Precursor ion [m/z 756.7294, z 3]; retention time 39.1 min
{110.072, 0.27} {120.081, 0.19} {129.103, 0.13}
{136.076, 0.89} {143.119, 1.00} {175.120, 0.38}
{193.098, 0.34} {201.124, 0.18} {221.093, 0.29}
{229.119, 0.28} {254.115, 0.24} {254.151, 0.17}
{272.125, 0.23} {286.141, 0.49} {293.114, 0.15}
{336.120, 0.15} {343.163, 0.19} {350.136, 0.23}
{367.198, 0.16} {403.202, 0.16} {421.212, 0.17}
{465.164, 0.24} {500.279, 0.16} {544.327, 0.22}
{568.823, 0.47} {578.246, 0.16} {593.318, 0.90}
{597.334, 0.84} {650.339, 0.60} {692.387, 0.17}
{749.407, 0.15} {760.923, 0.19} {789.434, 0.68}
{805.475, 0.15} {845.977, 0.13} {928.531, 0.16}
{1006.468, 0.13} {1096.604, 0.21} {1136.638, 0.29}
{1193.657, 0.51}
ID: LDGYELPSSLPPH[+57.0215]LVPPSHR
Certainty: 70%
Observed mass: 2267.166 Da
Peak labels: 110.07 (imm(H)), 136.08 (imm(Y)), 175.12 (y1+), 193.10 (int GY-CO), 201.12 (a2+), 221.09 (int GY), 229.12 (b2+), 254.12 (int PSS-H2O), 272.13 (int PSS), 286.14 (b3+), 293.11 (int YE), 336.12 (int DGY), 350.14 (int GYE), 465.16 (int DGYE), 500.28 (y8++), 578.25 (b5+), 593.32 (y5+), 597.33 (y10++), 692.39 (y6+), 789.43 (y14++), 805.48 (y7+), 845.98 (y15++), 1096.60 (y9+), 1193.66 (y10+)

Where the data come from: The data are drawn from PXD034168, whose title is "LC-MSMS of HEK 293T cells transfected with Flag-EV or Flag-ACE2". The biological material was derived from Homo sapiens. Affinity purification–mass spectrometry to identify proteins interacting with the SARS-CoV-2 entry receptor ACE2. HEK293T cells were transfected with Flag-tagged ACE2 or Flag empty vector, lysates were immunoprecipitated with anti-FLAG beads, and the whole gel lane was analysed in two replicates per condition. The sample: strain: HEK293T; material: cell lysate; genotype: Flag empty vector; treatment: bait: none (Flag empty vector control); extract: anti-FLAG M2 immunoprecipitation, whole gel lane. Enzymatic digestion was performed using trypsin. Fragment spectra were generated by HCD and measured on Q Exactive HF.